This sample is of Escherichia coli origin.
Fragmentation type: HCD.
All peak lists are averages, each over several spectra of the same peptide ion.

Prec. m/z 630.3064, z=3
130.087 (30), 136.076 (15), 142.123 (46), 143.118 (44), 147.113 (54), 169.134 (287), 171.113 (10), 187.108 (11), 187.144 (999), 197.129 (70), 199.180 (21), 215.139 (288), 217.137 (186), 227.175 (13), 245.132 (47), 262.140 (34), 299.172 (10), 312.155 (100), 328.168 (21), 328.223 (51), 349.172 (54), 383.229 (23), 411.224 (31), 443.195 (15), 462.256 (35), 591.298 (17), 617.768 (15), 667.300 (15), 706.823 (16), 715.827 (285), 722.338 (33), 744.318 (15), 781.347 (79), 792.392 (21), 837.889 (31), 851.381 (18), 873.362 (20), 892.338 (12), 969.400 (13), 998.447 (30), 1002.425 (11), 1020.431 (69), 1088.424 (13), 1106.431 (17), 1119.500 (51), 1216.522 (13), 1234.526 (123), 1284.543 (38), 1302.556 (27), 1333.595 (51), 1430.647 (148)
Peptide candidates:
- TIIMPVDVFEMELSDK + a sodium ion in place of a proton (+21.982 Da) (site open), probability 99%
Protein's organism: Escherichia coli
Assignments: 147.113 y_1, 262.140 y_2, 349.172 y_3, 462.256 y_4, 591.298 y_5, 722.338 y_6, 873.362 y_7, 1020.431 y_8, 1119.500 y_9, 1234.526 y_10, 617.768 y_10 2+, 1333.595 y_11, 667.300 y_11 2+, 1430.647 y_12, 715.827 y_12 2+, 781.347 y_13 2+, 837.889 y_14 2+, 215.139 b_2, 328.223 b_3, 130.087 y_1-NH3, 1002.425 y_8-H2O, 1216.522 y_10-H2O, 706.823 y_12-H2O 2+, 197.129 b_2-H2O, 187.144 a_2, 199.180 int. II-CO, 217.137 int. IM-CO, 227.175 int. II, 245.132 int. IM, 312.155 int. PVD, 328.168 int. MPV, 411.224 int. PVDV, 443.195 int. MPVD